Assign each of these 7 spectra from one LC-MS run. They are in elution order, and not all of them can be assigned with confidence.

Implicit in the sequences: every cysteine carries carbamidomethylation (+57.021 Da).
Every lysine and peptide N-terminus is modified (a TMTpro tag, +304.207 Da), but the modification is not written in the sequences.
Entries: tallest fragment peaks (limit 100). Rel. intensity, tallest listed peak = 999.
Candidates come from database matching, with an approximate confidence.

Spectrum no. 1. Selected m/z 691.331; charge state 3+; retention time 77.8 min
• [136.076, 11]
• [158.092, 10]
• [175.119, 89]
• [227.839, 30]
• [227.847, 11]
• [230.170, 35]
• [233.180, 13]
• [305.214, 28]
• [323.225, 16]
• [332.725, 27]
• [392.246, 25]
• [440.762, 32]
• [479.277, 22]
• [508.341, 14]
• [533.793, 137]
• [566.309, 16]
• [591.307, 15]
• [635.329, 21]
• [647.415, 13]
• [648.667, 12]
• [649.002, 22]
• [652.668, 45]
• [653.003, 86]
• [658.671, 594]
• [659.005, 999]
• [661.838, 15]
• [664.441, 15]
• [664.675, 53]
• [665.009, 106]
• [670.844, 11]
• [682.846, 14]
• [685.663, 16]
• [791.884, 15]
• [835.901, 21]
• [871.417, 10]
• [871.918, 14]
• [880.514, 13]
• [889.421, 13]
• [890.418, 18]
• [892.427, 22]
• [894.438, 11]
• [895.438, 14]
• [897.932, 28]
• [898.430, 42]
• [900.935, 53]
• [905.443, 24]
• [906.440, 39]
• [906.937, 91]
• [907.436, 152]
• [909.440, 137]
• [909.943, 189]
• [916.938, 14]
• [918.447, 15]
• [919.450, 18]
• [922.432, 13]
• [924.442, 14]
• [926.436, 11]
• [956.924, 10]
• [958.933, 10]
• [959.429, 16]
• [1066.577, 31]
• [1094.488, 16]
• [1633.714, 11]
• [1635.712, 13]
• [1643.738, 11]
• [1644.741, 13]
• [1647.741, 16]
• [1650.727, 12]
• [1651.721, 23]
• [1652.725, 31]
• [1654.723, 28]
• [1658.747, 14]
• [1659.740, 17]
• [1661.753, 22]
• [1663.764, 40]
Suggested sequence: SSSS(+79.97)ASDGESEGKR
Reliability: 60%
Competing matches: SSSSAS(+79.97)DGESEGKR (35%)
Localization is not certain.
Precursor neutral mass: 2070.971 Da
Fragment annotation (top candidate): 175.119 [y1], 664.441 [y3], 332.725 [y3(2+)], 880.514 [y5], 440.762 [y5(2+)], 1066.577 [y7], 533.793 [y7(2+)], 591.307 [y8(2+)], 392.246 [b1], 479.277 [b2], 566.309 [b3], 158.092 [y1-17], 647.415 [y3-17], 791.884 [y13-98(2+)], 635.329 [b4-98], 1094.488 [b9-98], 658.671 [prec-98(3+)], 305.214 [whole tag], 659.005 [prec-98(3+) M+1]

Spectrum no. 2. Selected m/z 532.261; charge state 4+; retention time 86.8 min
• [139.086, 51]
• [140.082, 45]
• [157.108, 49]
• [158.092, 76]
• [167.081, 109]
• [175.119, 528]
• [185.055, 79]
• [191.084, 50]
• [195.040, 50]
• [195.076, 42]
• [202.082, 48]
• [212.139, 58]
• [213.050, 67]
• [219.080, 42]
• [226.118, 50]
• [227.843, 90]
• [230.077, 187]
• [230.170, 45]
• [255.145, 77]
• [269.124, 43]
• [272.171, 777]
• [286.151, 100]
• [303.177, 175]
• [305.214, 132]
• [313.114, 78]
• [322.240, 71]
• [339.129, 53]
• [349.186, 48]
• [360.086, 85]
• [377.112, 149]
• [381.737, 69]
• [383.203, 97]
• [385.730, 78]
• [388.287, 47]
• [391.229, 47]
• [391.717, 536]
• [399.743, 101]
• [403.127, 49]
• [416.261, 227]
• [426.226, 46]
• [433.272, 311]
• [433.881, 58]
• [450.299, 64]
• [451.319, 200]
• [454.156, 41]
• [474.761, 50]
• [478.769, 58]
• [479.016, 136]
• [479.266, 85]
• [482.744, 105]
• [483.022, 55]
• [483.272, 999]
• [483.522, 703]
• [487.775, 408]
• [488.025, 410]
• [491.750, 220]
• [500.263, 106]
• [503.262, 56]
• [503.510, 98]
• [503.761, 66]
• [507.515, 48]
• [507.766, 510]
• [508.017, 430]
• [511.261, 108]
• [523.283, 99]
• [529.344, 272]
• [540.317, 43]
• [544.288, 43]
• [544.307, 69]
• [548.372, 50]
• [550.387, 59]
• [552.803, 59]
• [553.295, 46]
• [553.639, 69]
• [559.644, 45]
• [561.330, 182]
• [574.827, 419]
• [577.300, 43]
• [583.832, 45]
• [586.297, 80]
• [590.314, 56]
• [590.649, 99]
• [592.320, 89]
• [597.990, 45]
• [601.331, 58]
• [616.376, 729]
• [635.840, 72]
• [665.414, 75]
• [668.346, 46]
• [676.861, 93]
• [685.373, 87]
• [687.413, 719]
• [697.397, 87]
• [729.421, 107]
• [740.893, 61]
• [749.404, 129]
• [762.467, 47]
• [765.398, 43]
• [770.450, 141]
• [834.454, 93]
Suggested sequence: QQVS(+79.97)PPRS(+79.97)PQREPR
Reliability: 99%
Explained intensity: 30% | Precursor neutral mass: 2125.015 Da | Residues whose order the peaks leave open: V3-S4, P5-S8, Q10-E12
Fragment annotation: 175.119 [y1], 272.171 [y2], 685.373 [y5], 391.717 [y6(2+)], 433.881 [y10(3+)], 433.272 [b1], 561.330 [b2], 157.108 [y1-18], 158.092 [y1-17], 255.145 [y2-17], 383.203 [y3-18], 668.346 [y5-17], 765.398 [y6-17], 426.226 [y7-98(2+)], 552.803 [y9-98(2+)], 601.331 [y10-98(2+)], 544.307 [b2-17], 729.421 [b4-98], 540.317 [b7-98(2+)], 507.766 [prec-98(4+)], 511.261 [int PQRE], 305.214 [whole tag], 508.017 [prec-98(4+) M+1]

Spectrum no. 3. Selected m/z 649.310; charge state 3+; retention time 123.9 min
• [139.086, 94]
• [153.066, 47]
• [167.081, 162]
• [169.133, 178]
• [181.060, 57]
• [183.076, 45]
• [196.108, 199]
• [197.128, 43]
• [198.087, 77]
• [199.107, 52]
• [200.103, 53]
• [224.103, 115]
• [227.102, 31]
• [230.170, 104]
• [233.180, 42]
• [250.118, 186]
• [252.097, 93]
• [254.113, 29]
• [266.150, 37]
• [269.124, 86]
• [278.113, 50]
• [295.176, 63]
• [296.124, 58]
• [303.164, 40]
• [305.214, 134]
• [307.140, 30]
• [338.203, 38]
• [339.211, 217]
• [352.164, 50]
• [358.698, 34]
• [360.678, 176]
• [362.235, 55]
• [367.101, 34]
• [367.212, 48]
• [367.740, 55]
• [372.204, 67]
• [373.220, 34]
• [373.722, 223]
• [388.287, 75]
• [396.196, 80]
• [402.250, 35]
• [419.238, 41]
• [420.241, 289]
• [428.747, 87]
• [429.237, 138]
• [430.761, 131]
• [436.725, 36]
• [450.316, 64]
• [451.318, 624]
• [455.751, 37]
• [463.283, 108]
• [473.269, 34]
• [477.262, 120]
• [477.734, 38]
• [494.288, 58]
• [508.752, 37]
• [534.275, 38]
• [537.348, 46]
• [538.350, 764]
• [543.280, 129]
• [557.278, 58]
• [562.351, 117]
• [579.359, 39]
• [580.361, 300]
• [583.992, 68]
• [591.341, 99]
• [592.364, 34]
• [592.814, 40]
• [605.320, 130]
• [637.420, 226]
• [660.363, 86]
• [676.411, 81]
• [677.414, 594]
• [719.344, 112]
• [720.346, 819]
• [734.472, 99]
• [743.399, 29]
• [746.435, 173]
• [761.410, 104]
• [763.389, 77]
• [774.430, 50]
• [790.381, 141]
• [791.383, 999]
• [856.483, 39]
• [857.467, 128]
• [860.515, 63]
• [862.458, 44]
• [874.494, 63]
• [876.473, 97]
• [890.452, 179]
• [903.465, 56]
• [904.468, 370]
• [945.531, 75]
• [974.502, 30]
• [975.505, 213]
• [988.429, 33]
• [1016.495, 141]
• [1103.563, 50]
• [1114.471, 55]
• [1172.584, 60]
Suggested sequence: GTQS(+79.97)TEGS(+79.97)PVSK
Reliability: 80%
Competing matches: GTQST(+79.97)EGS(+79.97)PVSK (20%)
Localization is not certain.
Precursor neutral mass: 1944.908 Da
Fragment annotation (top candidate): 451.318 [y1], 538.350 [y2], 637.420 [y3], 734.472 [y4], 367.740 [y4(2+)], 362.235 [b1], 463.283 [b2], 591.341 [b3], 988.429 [b6], 402.250 [y5-98(2+)], 860.515 [y6-98], 430.761 [y6-98(2+)], 660.363 [b4-98], 761.410 [b5-98], 890.452 [b6-98], 1114.471 [b8-98], 305.214 [whole tag]

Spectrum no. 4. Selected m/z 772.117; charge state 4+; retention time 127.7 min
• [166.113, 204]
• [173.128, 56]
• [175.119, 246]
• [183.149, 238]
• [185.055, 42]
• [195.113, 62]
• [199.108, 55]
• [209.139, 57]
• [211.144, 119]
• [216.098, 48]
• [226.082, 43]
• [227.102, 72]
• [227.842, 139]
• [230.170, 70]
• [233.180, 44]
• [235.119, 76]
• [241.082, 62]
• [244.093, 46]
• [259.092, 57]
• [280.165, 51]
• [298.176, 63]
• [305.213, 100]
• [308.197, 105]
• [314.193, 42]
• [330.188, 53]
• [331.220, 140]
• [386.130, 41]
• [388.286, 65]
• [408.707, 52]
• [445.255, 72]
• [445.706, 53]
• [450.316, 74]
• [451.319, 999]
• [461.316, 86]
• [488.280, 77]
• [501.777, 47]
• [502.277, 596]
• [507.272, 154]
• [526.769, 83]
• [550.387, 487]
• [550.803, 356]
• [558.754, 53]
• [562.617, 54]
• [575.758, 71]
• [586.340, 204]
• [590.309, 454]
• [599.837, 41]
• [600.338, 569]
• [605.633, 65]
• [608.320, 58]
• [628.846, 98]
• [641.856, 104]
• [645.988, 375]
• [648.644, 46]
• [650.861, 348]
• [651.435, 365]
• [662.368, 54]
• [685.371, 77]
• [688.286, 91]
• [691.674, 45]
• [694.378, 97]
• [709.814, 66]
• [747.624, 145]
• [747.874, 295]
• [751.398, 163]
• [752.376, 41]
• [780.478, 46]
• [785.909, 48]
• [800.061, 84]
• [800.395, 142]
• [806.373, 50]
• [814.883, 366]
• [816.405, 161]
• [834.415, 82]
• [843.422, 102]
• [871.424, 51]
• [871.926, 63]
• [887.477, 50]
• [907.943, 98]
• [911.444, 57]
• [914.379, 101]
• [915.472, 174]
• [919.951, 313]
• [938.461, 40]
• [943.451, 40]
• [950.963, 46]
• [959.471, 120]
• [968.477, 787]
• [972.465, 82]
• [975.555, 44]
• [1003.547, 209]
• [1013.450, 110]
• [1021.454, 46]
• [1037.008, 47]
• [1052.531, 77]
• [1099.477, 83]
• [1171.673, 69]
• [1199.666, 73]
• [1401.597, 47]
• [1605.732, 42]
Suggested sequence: SDT(+79.97)PEVHPPLPISQSPENESNDRR
Reliability: 98%
Explained intensity: 43% | Precursor neutral mass: 3084.439 Da | Residues whose order the peaks leave open: S1-D2, P4-E5, P11-I12, S13-S15, P16-E17, N18-D22
Fragment annotation: 175.119 [y1], 331.220 [y2], 166.113 [y2(2+)], 445.706 [y7(2+)], 558.754 [y9(2+)], 709.814 [y12(2+)], 814.883 [y14(2+)], 871.424 [y15(2+)], 919.951 [y16(2+)], 968.477 [y17(2+)], 645.988 [y17(3+)], 1037.008 [y18(2+)], 691.674 [y18(3+)], 800.061 [y21(3+)], 507.272 [b2], 688.286 [b3], 914.379 [b5], 1013.450 [b6], 575.758 [b7(2+)], 834.415 [b12(2+)], 314.193 [y2-17], 1099.477 [y9-17], 1401.597 [y12-17], 806.373 [y14-17(2+)], 911.444 [y16-17(2+)], 959.471 [y17-18(2+)], 590.309 [b3-98], 816.405 [b5-98], 915.472 [b6-98], 1052.531 [b7-98], 526.769 [b7-98(2+)], 747.624 [prec-98(4+)], 280.165 [int PIS-18], 298.176 [int PIS], 308.197 [int PPL], 445.255 [int HPPL], 305.213 [whole tag], 747.874 [prec-98(4+) M+1], 800.395 [y21(3+) M+1], 871.926 [y15(2+) M+1]

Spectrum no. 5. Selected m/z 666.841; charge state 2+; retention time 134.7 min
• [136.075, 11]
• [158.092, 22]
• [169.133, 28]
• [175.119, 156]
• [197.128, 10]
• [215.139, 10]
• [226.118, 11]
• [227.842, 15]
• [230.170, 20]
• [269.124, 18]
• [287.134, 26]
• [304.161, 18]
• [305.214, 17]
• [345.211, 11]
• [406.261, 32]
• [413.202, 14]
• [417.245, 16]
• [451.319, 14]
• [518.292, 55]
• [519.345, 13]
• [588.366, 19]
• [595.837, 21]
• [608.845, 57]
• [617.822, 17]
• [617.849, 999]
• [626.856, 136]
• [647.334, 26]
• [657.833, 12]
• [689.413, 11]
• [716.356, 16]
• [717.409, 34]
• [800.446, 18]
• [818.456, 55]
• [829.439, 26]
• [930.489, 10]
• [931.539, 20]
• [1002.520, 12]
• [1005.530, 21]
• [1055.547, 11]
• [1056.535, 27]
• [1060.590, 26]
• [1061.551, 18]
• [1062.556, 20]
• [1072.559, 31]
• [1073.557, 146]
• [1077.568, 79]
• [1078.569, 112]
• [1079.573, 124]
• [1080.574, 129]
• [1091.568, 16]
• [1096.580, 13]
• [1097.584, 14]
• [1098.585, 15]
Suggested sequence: TIS(+79.97)ETIER
Reliability: 99%
Explained intensity: 57% | Precursor neutral mass: 1331.667 Da | Residues whose order the peaks leave open: none
Fragment annotation: 175.119 [y1], 304.161 [y2], 417.245 [y3], 518.292 [y4], 647.334 [y5], 406.261 [b1], 519.345 [b2], 158.092 [y1-17], 287.134 [y2-17], 716.356 [y6-98], 829.439 [y7-98], 588.366 [b3-98], 717.409 [b4-98], 818.456 [b5-98], 931.539 [b6-98], 1060.590 [b7-98], 617.849 [prec-98(2+)], 657.833 [prec-18(2+)], 197.128 [int TI-18], 215.139 [int TI], 305.214 [whole tag]

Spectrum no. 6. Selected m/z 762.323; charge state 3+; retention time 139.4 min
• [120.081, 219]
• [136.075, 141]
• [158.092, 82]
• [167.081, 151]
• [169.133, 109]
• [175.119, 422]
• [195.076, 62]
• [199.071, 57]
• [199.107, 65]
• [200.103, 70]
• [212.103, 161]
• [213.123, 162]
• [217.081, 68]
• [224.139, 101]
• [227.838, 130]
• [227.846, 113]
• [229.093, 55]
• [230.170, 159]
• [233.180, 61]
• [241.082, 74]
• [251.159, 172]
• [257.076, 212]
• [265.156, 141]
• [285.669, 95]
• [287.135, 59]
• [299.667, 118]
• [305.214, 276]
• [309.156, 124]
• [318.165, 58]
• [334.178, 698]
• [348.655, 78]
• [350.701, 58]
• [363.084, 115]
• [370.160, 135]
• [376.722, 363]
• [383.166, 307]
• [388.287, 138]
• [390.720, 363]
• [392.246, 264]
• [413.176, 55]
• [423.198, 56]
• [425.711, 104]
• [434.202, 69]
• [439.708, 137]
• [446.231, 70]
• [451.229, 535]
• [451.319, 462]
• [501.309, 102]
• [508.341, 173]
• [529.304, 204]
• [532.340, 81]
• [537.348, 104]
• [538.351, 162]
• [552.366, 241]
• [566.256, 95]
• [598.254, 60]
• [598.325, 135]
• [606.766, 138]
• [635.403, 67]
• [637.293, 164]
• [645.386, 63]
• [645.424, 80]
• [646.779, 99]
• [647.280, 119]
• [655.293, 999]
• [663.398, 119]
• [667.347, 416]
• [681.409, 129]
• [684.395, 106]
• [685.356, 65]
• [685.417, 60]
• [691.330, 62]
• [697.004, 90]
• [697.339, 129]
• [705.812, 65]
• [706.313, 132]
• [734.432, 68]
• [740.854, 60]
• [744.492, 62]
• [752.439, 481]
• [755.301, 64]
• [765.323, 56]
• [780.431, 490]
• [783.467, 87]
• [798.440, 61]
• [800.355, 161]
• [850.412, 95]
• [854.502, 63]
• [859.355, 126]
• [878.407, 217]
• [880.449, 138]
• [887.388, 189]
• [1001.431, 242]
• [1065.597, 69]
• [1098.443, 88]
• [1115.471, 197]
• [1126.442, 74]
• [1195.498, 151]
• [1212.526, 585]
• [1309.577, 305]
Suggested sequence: SHS(+79.97)S(+79.97)LPPNNSYADFER
Reliability: 99%
Explained intensity: 47% | Precursor neutral mass: 2283.947 Da | Residues whose order the peaks leave open: S4-L5, F14-E15
Fragment annotation: 175.119 [y1], 451.229 [y3], 566.256 [y4], 637.293 [y5], 800.355 [y6], 887.388 [y7], 1001.431 [y8], 1115.471 [y9], 1212.526 [y10], 606.766 [y10(2+)], 1309.577 [y11], 655.293 [y11(2+)], 392.246 [b1], 529.304 [b2], 265.156 [b2(2+)], 348.655 [b3(2+)], 158.092 [y1-17], 287.135 [y2-17], 434.202 [y3-17], 1098.443 [y9-17], 1195.498 [y10-17], 598.254 [y10-17(2+)], 646.779 [y11-17(2+)], 598.325 [b3-98], 299.667 [b3-98(2+)], 765.323 [b4-98], 383.166 [b4-98(2+)], 878.407 [b5-98], 439.708 [b5-98(2+)], 501.309 [a2], 212.103 [int PN], 229.093 [int NN], 309.156 [int PPN], 413.176 [int PNNS], 423.198 [int PPNN], 647.280 [int PNNSYA], 120.081 [immonium F], 136.075 [immonium Y], 305.214 [whole tag]

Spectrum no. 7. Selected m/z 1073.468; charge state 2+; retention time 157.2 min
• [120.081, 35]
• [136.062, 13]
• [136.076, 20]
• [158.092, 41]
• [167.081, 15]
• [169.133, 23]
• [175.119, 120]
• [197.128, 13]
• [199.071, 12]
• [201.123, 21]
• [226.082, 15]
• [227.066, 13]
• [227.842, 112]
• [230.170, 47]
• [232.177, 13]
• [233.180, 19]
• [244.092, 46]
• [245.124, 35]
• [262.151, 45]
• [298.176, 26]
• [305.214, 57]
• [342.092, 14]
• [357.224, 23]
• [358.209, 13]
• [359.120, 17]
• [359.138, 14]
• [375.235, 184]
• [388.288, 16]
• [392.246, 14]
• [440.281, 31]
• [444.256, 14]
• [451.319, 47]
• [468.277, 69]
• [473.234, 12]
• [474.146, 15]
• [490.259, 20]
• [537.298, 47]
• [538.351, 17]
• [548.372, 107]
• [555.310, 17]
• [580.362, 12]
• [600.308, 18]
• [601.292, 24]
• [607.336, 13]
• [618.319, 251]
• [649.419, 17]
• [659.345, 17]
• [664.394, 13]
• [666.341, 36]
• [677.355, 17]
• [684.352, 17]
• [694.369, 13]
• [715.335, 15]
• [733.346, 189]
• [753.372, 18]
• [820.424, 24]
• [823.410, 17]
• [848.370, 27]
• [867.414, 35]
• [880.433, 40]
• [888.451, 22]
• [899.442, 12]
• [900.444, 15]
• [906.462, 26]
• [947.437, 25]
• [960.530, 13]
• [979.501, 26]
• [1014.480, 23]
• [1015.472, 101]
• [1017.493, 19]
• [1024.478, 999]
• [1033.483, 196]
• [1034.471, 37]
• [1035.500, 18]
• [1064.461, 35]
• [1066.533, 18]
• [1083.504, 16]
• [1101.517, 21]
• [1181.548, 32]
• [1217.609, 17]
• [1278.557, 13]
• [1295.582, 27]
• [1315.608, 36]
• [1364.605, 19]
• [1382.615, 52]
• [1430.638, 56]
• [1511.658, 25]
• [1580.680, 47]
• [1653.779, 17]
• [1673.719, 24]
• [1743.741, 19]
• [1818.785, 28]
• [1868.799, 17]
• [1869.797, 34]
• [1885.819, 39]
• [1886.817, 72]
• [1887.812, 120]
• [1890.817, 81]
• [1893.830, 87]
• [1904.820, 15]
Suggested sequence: YSES(+79.97)NFSVDDQDLSR
Reliability: 55%
Competing matches: YS(+79.97)ESNFSVDDQDLSR (45%)
Localization is not certain.
Precursor neutral mass: 2144.921 Da
Fragment annotation (top candidate): 175.119 [y1], 262.151 [y2], 375.235 [y3], 490.259 [y4], 618.319 [y5], 733.346 [y6], 848.370 [y7], 947.437 [y8], 1034.471 [y9], 1181.548 [y10], 1295.582 [y11], 468.277 [b1], 555.310 [b2], 684.352 [b3], 158.092 [y1-17], 245.124 [y2-17], 357.224 [y3-18], 358.209 [y3-17], 473.234 [y4-17], 600.308 [y5-18], 601.292 [y5-17], 715.335 [y6-18], 1278.557 [y11-17], 1364.605 [y12-98], 1580.680 [y14-98], 537.298 [b2-18], 666.341 [b3-18], 753.372 [b4-98], 867.414 [b5-98], 1014.480 [b6-98], 1101.517 [b7-98], 1315.608 [b9-98], 1430.638 [b10-98], 1673.719 [b12-98], 440.281 [a1], 1024.478 [prec-98(2+)], 1064.461 [prec-18(2+)], 201.123 [int LS], 244.092 [int DQ], 359.120 [int DDQ], 474.146 [int DDQD], 120.081 [immonium F], 136.076 [immonium Y], 305.214 [whole tag]

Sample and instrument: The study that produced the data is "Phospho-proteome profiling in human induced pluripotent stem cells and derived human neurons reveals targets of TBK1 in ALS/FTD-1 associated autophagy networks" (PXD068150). The specimen is from Homo sapiens. The study identifies TBK1 phosphorylation targets linked to ALS/FTD by comparing isogenic induced pluripotent stem cell lines with different TBK1 genotypes, both as proliferating stem cells and as induced excitatory neurons. Samples were multiplexed with TMTpro 18-plex labels and analysed by phosphoproteomics normalised to protein abundance. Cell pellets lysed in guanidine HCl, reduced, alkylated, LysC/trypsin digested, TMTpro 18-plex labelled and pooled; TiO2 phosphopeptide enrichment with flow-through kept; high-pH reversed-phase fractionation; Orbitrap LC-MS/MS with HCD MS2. Experimental condition: method: TMTpro 18-plex, Orbitrap HCD MS2. Cleavage enzyme: trypsin. For these spectra the fragmentation method was HCD.